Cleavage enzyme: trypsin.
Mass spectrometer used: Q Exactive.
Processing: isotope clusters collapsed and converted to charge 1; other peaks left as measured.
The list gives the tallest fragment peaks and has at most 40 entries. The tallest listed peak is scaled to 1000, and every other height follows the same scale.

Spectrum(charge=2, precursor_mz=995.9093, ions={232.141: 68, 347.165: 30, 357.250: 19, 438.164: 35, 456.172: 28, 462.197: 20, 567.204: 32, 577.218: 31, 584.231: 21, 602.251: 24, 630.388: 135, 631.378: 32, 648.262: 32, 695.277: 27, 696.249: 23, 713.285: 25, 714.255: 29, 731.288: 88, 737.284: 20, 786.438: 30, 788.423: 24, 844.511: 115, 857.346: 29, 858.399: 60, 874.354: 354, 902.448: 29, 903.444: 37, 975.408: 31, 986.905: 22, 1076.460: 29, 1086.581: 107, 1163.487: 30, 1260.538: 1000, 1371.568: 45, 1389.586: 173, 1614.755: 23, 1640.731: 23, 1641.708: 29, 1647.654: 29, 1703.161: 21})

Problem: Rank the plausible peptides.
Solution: GEGTEQEPSTTPEADDDGR (0.99)

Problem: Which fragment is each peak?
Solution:
232.141  y2
347.165  y3
462.197  y4
577.218  y5
648.262  y6
874.354  y8
975.408  y9
1076.460  y10
1163.487  y11
1260.538  y12
1389.586  y13
602.251  b6
731.288  b7
1371.568  y13-H2O
456.172  b5-H2O
584.231  b6-H2O
713.285  b7-H2O
714.255  b7-NH3
986.905  parent-H2O²⁺

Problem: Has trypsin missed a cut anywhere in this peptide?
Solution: No, none.

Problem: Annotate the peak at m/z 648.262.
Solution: m/z 648.262 is assigned as y6, that is, the last 6 residues (ADDDGR), charge 1+.